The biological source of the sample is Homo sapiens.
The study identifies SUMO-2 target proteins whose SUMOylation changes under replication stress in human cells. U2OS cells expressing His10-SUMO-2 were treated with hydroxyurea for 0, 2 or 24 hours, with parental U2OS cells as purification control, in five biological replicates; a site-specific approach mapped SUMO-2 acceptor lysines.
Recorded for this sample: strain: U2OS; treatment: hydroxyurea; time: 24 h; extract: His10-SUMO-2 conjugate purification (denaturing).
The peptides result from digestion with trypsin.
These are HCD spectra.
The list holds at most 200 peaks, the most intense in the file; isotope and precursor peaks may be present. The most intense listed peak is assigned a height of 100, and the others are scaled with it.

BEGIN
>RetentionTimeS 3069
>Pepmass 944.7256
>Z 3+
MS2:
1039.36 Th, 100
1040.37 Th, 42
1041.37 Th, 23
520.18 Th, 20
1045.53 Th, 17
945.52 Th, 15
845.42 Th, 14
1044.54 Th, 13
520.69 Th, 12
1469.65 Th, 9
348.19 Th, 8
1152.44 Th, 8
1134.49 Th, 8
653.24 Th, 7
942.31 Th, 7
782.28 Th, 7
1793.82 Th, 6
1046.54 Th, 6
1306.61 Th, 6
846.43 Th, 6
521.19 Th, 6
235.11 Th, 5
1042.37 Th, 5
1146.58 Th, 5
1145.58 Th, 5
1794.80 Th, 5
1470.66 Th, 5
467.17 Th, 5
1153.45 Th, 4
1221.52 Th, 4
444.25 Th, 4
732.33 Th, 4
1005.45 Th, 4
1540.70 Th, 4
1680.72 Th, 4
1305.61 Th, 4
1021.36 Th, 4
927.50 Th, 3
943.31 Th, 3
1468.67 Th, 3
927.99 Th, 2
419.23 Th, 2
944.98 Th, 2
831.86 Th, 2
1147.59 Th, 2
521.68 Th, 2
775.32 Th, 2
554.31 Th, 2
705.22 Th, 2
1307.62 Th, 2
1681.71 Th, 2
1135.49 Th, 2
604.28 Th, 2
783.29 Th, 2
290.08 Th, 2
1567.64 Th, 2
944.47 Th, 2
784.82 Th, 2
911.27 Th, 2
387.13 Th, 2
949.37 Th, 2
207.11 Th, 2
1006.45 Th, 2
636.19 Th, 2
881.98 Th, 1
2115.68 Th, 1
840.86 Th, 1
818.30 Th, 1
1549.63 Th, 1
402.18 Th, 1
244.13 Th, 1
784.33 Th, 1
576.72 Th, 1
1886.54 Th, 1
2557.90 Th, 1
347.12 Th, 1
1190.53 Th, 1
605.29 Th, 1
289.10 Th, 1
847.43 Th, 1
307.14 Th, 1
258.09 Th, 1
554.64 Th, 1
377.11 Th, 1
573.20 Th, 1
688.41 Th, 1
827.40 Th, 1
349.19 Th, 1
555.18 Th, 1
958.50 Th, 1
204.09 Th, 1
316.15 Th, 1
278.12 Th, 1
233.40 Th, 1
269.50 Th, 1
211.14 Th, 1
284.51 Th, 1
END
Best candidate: KDTVC[Carbamidomethyl]QIC[Carbamidomethyl]ESSGDSLIPC[Carbamidomethyl]EGEC[Carbamidomethyl]C[Carbamidomethyl]K
Confidence in the match: 99%
Modifications: carbamidomethylation on C5, carbamidomethylation on C8, carbamidomethylation on C18, carbamidomethylation on C22 and carbamidomethylation on C23
Chemical formula: C110H182N32O45S5
Calculated mass: 2831.1540 Da
Mass error: +0.3 ppm
Bonds covered: 16 of 23
Observed mass: 2831.155 Da
Ions assigned: 307.14 y2, 467.17 y3, 653.24 y5, 782.28 y6, 942.31 y7, 1039.36 y8, 520.18 y8²⁺, 1152.44 y9, 576.72 y9²⁺, 244.13 b2, 444.25 b4, 604.28 b5, 732.33 b6, 845.42 b7, 1005.45 b8, 1134.49 b9, 1221.52 b10, 1567.64 b14, 784.33 b14²⁺, 1680.72 b15, 840.86 b15²⁺, 1793.82 b16, 1021.36 y8-H2O, 827.40 b7-H2O, 1549.63 b14-H2O, 775.32 b14-H2O²⁺, 831.86 b15-H2O²⁺, 211.14 internal-IP, 258.09 internal-PC[Carbamidomethyl], 289.10 internal-C[Carbamidomethyl]Q, 290.08 internal-C[Carbamidomethyl]E, 316.15 internal-DTV, 347.12 internal-SSGD, 377.11 internal-C[Carbamidomethyl]ES, 387.13 internal-PC[Carbamidomethyl]E, 402.18 internal-C[Carbamidomethyl]QI, 520.69 y8²⁺ M+1, 521.19 y8²⁺ M+2, 521.68 y8²⁺ M+3, 605.29 b5 M+1, 783.29 y6 M+1, 784.82 b14²⁺ M+1, 846.43 b7 M+1, 847.43 b7 M+2, 943.31 y7 M+1, 1006.45 b8 M+1, 1040.37 y8 M+1, 1041.37 y8 M+2, 1042.37 y8 M+3, 1135.49 b9 M+1, 1153.45 y9 M+1, 1681.71 b15 M+1